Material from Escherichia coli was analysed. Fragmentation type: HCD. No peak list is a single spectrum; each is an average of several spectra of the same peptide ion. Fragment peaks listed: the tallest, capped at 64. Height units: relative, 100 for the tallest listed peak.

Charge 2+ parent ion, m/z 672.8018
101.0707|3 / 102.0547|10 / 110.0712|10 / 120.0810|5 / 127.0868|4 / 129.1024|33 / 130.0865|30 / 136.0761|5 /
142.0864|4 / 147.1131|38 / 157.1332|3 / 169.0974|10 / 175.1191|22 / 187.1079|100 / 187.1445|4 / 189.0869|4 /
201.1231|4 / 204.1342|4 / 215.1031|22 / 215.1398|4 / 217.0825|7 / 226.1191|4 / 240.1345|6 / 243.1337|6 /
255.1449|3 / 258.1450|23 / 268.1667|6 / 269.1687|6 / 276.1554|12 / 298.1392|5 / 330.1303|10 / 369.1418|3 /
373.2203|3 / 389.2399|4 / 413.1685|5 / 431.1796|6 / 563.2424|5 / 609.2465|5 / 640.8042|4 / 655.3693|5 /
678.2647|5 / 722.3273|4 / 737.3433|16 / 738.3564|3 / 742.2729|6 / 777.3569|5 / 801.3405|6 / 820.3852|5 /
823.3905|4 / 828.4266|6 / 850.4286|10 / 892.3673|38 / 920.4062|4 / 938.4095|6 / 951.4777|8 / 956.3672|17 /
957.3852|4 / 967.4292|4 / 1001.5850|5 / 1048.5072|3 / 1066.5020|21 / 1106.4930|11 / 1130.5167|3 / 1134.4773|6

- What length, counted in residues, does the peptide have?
  Length: 12 residues.

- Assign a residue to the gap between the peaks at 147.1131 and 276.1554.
  Gap of 129.0423 observed, consistent with residue mass 129.0426 for glutamate (E).

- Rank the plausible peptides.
  DVDTLGM(ox)ADIEK with a sodium ion in place of a proton (+21.982 Da) (unlocalised)
Match confidence: 99%

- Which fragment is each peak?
  imm(E) = 102.05, y1-H2O = 129.10, y1-NH3 = 130.09, y1 = 147.11, a2 = 187.11, int(TL-CO) = 187.14, int(DT-CO) = 189.09, b2 = 215.10, int(TL) = 215.14, int(DT) = 217.08, int(IE) = 243.13, y2-H2O = 258.15, y2 = 276.16, b3 = 330.13, y3 = 389.24, b4-H2O = 413.17, b4 = 431.18, precursor-CH4SO^2 = 640.80, y7-CH4SO = 737.34, y7-CH4SO isotope = 738.36, y7 = 801.34, y8-CH4SO = 850.43, b9-CH4SO = 892.37, y9-CH4SO = 951.48, b9 = 956.37, b9 isotope = 957.39, y10-CH4SO = 1066.50

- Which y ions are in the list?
  y1, y2, y3 and y7.

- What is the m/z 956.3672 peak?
  The annotation at m/z 956.3672 is b9, which stands for the first 9 residues (DVDTLGMAD), charge 1+.